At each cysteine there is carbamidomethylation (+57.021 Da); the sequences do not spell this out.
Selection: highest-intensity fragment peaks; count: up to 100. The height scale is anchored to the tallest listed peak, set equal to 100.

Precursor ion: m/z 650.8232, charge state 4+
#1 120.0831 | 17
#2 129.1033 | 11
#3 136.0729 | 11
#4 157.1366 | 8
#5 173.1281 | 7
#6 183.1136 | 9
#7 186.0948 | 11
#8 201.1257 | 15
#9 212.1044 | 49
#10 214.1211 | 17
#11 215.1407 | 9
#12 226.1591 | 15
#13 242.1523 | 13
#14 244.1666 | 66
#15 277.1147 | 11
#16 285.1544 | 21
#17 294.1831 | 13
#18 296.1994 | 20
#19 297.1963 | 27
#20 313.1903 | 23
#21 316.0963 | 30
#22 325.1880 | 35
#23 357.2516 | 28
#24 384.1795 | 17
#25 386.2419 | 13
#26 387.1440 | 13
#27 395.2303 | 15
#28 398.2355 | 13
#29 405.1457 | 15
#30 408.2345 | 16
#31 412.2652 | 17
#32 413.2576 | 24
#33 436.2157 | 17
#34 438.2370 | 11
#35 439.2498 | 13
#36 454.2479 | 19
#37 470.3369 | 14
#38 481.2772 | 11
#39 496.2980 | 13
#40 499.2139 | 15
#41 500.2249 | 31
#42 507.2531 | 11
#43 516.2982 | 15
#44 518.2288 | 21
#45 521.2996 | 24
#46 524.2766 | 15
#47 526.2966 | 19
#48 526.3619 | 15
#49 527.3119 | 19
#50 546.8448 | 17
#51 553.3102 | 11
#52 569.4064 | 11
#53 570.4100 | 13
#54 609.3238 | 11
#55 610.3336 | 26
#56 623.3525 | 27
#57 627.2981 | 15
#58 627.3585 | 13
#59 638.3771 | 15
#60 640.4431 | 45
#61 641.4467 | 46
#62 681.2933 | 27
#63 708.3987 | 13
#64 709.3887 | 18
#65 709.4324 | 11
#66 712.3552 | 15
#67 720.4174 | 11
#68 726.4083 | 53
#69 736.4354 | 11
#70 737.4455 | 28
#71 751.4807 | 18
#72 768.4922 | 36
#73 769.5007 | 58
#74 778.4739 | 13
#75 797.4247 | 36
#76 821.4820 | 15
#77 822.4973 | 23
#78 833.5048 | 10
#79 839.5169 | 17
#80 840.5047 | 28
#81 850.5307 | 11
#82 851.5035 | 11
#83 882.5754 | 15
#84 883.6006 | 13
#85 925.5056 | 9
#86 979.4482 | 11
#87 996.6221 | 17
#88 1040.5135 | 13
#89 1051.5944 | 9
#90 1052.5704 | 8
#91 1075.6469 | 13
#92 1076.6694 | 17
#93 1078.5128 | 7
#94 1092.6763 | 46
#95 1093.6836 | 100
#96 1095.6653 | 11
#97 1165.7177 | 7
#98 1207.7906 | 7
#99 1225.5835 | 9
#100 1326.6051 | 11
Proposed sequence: EGM[Oxidation]ALYLQGVVPTNADQFEINFK
ID confidence: fairly high, 90%
Could also be: none found
PTMs: oxidation on M3; Bond coverage: 11 of 22; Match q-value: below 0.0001; Source protein: Uncharacterized protein lgals4 isoform X3 (lgals4, A0A9R0BDJ3); Species: Cyprinus carpio; Neutral mass: 2599.264 Da
Assignments: [(294.18, "y2"), (521.30, "y4"), (797.42, "y6"), (1040.51, "y8"), (1225.58, "y10"), (712.36, "y12++"), (405.15, "b4"), (518.23, "b5"), (681.29, "b6"), (979.45, "b9"), (1078.51, "b10"), (129.10, "y1-H2O"), (316.10, "b3-H2O"), (500.22, "b5-H2O"), (120.08, "Imm-F"), (136.07, "Imm-Y")]

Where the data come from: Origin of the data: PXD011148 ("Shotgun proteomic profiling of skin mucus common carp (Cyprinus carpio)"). Organism: Cyprinus carpio. Sample conditions: material: skin mucus; treatment: non-exposed control; group: non-exposed control. For digestion, trypsin was used. Mass spectrometer: TripleTOF 5600.